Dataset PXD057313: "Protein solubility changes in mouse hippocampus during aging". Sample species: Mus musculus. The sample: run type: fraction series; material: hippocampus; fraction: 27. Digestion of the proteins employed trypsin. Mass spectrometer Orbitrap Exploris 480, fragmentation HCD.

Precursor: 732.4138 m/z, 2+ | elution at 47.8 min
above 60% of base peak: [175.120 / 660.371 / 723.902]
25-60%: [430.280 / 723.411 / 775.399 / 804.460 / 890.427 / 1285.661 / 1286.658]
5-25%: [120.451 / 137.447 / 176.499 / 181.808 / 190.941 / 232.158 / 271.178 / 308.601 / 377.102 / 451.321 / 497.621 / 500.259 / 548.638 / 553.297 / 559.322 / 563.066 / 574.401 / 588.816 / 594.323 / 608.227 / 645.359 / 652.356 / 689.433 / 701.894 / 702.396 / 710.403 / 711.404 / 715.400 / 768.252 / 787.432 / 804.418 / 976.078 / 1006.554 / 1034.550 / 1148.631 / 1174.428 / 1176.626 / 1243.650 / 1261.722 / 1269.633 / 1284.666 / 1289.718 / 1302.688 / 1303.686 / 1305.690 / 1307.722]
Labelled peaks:
| m/z | ion |
|---|---|
| 175.120 | y1 |
| 271.178 | y2-NH3 |
| 430.280 | y4 |
| 553.297 | b7^2 |
| 559.322 | y5 |
| 574.401 | b2 |
| 588.816 | b8^2 |
| 645.359 | b9^2 |
| 660.371 | y6 |
| 689.433 | b3 |
| 723.411 | precursor-H2O^2 |
| 723.902 | precursor-NH3^2 |
| 775.399 | y7 |
| 787.432 | b4-NH3 |
| 804.460 | b4 |
| 890.427 | y8 |
| 1006.554 | a6 |
| 1034.550 | b6 |
| 1148.631 | a8 |
| 1176.626 | b8 |
| 1261.722 | a9 |
| 1289.718 | b9 |
Interpretation: (+304.21)-LRDDTEAAIR
Estimated confidence: 99%
Mods: a TMTpro tag on the N-terminus | Chemical formula: C55[13C]7H107N17[15N]2O21 | Matched intensity: 61% | Backbone bonds with an ion: 8 of 9 | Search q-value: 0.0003 | From protein: Neurofilament medium polypeptide (Nefm, P08553) | Location: 193-202 | Protein's organism: Mus musculus | Precursor neutral mass: 1462.813 Da | Stretches of unproven order: L1-R2